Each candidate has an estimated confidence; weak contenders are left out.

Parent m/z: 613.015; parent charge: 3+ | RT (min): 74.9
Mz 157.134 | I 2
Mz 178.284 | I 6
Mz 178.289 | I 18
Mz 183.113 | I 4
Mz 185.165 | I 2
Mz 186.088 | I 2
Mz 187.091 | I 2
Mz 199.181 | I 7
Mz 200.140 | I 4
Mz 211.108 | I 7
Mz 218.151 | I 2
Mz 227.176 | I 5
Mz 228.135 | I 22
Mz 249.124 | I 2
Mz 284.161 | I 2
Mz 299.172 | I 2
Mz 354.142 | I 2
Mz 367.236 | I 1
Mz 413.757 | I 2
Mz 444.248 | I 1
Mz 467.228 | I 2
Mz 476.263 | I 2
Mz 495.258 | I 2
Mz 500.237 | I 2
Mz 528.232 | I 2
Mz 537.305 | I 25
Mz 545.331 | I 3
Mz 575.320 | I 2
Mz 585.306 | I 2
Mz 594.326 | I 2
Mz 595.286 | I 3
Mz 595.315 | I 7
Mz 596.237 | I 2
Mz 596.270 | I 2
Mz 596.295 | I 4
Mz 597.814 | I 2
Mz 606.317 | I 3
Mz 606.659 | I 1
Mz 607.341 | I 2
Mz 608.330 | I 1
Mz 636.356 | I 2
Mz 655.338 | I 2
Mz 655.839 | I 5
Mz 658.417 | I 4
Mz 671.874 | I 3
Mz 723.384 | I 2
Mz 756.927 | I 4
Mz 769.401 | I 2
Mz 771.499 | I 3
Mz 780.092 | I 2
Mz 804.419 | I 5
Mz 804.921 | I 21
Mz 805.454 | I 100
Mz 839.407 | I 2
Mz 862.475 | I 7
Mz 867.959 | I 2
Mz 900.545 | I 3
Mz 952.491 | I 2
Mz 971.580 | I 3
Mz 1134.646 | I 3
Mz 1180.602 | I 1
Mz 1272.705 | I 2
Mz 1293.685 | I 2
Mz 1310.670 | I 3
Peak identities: -
Best hit: no reliable match
Precursor neutral mass: 1836.023 Da

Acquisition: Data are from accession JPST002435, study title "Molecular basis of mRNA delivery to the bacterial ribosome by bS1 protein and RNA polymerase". The material is from Escherichia coli. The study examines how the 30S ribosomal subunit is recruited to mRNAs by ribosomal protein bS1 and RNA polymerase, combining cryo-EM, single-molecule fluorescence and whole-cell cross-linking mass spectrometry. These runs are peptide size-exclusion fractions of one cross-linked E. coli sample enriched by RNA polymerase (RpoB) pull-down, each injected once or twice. Sample conditions: fraction: peptide SEC fraction 8. The peptides come from proteins digested with trypsin. The peptide ions were fragmented by HCD; the mass spectrometer was Orbitrap Fusion Lumos.